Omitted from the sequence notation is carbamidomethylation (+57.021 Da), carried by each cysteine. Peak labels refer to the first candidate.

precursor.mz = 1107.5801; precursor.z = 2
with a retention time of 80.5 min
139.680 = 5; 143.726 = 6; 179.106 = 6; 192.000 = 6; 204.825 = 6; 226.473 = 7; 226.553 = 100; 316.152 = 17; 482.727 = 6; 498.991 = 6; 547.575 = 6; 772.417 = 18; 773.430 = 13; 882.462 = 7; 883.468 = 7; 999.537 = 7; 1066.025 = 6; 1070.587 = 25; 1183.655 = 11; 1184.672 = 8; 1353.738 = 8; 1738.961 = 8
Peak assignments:
b3+	316.152
y7+	772.417
y8-H2O+	882.462
y8-NH3+	883.468
y9+	999.537
y10+	1070.587
y11+	1183.655
Rank 1: LSDISDETGLIAVQGPLTQEK
Confidence: good, 90%
Other contenders: none
Modified residues: none
Error: +1.3 ppm
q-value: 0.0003
Protein match: Aminomethyltransferase (gcvT, A0A1M7SI14)
Protein positions: 203-223
Species: Fervidobacterium gondwanense
Precursor neutral mass: 2213.146 Da

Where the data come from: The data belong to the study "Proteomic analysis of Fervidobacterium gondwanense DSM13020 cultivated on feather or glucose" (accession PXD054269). Species sampled: Fervidobacterium gondwanense DSM 13020. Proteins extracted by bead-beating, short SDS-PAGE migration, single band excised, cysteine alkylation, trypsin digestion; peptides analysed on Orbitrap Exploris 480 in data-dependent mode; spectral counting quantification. Experimental condition: strain: DSM 13020; genome: CP126501. The proteins underwent trypsin digestion. The instrument in this experiment was Orbitrap Exploris 480.